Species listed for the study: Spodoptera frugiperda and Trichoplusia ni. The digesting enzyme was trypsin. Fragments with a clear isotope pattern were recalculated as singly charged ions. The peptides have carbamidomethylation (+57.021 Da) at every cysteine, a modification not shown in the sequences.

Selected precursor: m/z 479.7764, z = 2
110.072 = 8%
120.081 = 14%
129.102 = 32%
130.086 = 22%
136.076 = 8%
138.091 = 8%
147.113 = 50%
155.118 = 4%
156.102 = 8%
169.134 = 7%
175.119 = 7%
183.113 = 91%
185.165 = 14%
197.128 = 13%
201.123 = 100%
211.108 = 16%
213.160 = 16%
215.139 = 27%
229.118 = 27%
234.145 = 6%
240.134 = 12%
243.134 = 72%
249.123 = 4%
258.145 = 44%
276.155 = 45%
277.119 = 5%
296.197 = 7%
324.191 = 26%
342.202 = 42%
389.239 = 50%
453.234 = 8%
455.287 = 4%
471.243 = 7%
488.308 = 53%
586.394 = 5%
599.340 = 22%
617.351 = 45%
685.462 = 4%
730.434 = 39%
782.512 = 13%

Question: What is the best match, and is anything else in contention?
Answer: EVIEVLEK
Posterior probability: 99%

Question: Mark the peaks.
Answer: y1 = 147.113 | y2 = 276.155 | y3 = 389.239 | y4 = 488.308 | y5 = 617.351 | y6 = 730.434 | b2 = 229.118 | b3 = 342.202 | b4 = 471.243 | y1-H2O = 129.102 | y1-NH3 = 130.086 | y2-H2O = 258.145 | y5-H2O = 599.340 | b2-H2O = 211.108 | b3-H2O = 324.191 | b4-H2O = 453.234 | a2 = 201.123 | internal VI-CO = 185.165 | internal VI = 213.160 | internal IE-CO = 215.139 | internal IE = 243.134 | internal IEVL = 455.287

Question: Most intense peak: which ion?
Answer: The peak at m/z 201.123 belongs to a2, i.e. the first 2 residues (EV), charge 1+, minus CO.

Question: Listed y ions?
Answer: y1, y2, y3, y4, y5 and y6.

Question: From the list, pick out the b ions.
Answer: b2, b3 and b4.